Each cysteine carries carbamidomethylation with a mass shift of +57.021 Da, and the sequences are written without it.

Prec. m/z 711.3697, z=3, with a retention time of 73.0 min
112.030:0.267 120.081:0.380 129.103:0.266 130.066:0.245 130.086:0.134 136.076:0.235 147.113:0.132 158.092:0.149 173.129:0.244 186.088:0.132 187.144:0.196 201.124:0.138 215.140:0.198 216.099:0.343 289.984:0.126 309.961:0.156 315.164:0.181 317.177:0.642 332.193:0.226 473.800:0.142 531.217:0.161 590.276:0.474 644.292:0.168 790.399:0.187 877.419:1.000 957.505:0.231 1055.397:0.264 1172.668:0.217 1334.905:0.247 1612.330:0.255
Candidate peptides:
* LTVSQEWINALSSIEENAK: highly likely
Mods: none
Elemental formula: C93H150N24O33
Monoisotopic mass: 2131.0797 Da
Mass error: +3.5 ppm
Matched intensity: 54%
Backbone bonds with an ion: 7 of 18
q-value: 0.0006
Protein match: Band 7 protein (TPE_0773, S6A861)
Protein positions: 249-267
Observed mass: 2131.087 Da
Residues the ladder does not order: L1-T2, V3-I8, N9-L11, S13-I14, N17-A18
Explained peaks: 147.11 (y1+), 332.19 (y3+), 590.28 (y5+), 790.40 (y7+), 877.42 (y8+), 215.14 (b2+), 957.51 (b8+), 129.10 (y1-H2O+), 130.09 (y1-NH3+), 201.12 (y2-NH3+), 315.16 (y3-NH3+), 187.14 (a2+), 158.09 (internal NA-CO), 186.09 (internal NA), 216.10 (internal SQ), 531.22 (internal SQEW)

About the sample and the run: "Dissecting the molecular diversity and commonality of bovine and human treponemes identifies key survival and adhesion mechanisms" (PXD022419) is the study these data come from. Experimental condition: organism: Treponema pedis; material: cell pellet. The digestion used trypsin. The data come from Q Exactive.